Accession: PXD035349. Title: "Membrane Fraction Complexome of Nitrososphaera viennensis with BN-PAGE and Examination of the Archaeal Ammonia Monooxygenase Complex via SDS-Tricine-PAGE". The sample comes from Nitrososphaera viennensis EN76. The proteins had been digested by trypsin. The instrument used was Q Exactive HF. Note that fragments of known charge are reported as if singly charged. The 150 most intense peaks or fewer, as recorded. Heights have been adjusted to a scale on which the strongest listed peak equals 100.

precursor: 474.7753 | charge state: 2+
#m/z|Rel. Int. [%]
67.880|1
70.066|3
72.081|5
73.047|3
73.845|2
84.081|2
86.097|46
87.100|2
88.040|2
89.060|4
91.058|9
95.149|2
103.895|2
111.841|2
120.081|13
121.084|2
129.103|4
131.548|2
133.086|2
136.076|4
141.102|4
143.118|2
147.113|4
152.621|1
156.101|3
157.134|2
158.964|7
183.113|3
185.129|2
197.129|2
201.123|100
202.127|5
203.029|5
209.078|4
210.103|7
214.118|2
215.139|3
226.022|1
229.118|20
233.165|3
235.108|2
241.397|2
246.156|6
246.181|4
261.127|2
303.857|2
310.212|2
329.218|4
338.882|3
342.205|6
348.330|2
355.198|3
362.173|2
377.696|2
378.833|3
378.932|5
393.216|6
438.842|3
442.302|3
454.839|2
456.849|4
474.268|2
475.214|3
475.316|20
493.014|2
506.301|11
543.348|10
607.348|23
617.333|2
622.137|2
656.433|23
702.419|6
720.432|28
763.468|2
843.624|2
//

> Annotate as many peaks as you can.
{"72.08": "immonium V", "84.08": "immonium K-NH3", "86.10": "immonium L/I", "87.10": "immonium L/I iso1", "88.04": "a1", "129.10": "y1-H2O", "147.11": "y1", "197.13": "int(LT-H2O)", "201.12": "a2", "202.13": "a2 iso1", "215.14": "int(LT)", "229.12": "b2", "246.18": "y2", "261.13": "int(LM(ox))", "329.22": "y3-CH4SO", "342.21": "b3", "362.17": "int(TLM(ox))", "393.22": "y3", "442.30": "y4-CH4SO", "506.30": "y4", "543.35": "y5-CH4SO", "607.35": "y5", "656.43": "y6-CH4SO", "702.42": "y6-H2O", "720.43": "y6"}

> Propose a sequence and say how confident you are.
DILTLM(ox)VK
ID confidence: firm
Other possibilities: none found

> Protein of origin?
ABC uptake transporter, substrate-binding protein (NVIE_028050, A0A060HUG7), residues 186 to 193.

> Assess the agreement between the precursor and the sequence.
The deviation from the calculated m/z of 474.7754 is -0.1 ppm.